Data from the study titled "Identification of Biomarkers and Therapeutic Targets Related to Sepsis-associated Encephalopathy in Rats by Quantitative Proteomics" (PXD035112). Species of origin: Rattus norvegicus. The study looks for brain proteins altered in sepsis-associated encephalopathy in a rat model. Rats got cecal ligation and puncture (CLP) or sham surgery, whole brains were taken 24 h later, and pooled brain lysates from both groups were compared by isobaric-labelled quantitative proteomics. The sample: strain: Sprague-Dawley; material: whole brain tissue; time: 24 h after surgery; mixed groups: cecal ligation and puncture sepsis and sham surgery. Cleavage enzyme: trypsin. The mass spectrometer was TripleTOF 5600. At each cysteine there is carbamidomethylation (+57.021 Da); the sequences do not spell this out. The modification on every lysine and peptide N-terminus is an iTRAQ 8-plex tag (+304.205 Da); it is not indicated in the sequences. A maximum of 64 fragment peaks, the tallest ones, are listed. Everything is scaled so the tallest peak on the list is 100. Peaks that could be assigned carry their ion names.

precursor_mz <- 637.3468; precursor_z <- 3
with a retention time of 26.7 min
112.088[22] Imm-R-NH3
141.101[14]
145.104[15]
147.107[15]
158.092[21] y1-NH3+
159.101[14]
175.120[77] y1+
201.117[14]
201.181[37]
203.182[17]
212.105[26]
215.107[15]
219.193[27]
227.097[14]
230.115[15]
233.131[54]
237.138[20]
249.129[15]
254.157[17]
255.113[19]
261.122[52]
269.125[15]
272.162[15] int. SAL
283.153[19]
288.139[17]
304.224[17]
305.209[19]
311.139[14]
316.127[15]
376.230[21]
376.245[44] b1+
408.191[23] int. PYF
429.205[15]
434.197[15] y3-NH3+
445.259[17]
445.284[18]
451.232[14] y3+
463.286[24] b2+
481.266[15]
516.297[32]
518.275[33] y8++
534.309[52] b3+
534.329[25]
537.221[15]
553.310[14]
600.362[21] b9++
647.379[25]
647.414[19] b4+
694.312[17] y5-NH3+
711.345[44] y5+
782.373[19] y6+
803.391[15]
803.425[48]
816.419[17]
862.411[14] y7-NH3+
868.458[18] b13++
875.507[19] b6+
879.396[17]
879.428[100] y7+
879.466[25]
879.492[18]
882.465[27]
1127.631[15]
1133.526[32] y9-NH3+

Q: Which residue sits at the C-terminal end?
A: Arginine (R)

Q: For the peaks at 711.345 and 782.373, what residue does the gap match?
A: The separation is 71.028, consistent with alanine (A) at residue mass 71.037.

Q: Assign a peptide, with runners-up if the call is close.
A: ASALIDRPAPYFER - firm

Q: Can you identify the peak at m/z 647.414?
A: m/z 647.414 corresponds to b4+, i.e. the first 4 residues (ASAL), charge 1+.

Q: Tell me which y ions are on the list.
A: y1, y3, y5, y6, y7 and y8.